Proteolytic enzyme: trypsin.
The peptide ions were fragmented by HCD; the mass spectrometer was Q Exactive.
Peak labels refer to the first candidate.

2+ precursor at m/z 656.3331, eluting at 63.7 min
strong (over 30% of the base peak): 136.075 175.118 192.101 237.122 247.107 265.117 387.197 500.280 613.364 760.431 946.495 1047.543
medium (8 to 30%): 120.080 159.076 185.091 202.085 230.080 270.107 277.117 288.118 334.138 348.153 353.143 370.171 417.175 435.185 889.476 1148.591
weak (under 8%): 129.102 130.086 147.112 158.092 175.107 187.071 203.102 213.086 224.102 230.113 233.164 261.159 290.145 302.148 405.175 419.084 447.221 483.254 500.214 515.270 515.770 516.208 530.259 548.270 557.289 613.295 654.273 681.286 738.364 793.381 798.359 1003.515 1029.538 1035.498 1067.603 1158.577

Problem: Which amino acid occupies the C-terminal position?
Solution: That is arginine (R).

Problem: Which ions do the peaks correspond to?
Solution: {"y1 +R": 175.118, "y2 +D": 290.145, "y3 +P": 387.197, "y4 +L": 500.280, "y5 +I": 613.364, "y6 +F": 760.431, "y7 +E": 889.476, "y8 +G": 946.495, "y9 +T": 1047.543, "y10 +T": 1148.591, "b2 +YT": 265.117, "y1-17": 158.092, "y3-17": 370.171, "y4-17": 483.254, "y9-18": 1029.538, "y9-18(2+)": 515.270, "b2-18": 247.107, "b3-18": 348.153, "b4-18": 405.175, "b6-18": 681.286, "a2": 237.122, "TG internal": 159.076, "TT-28 internal": 175.107, "PD-28 internal": 185.091, "GE internal": 187.071, "TT internal": 203.102, "PD internal": 213.086, "FI-28 internal": 233.164, "FI internal": 261.159, "TGE-18 internal": 270.107, "EF internal": 277.117, "TGE internal": 288.118, "GEF internal": 334.138, "TGEF internal": 435.185, "GEFI internal": 447.221, "imm. F": 120.080, "imm. Y": 136.075, "y9-18(2+) M+1": 515.770}

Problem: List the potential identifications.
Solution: YTTGEFILPDR
Match confidence: almost certain, 99%
Next best: none in contention

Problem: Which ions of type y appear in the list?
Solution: y1, y2, y3, y4, y5, y6, y7, y8, y9 and y10.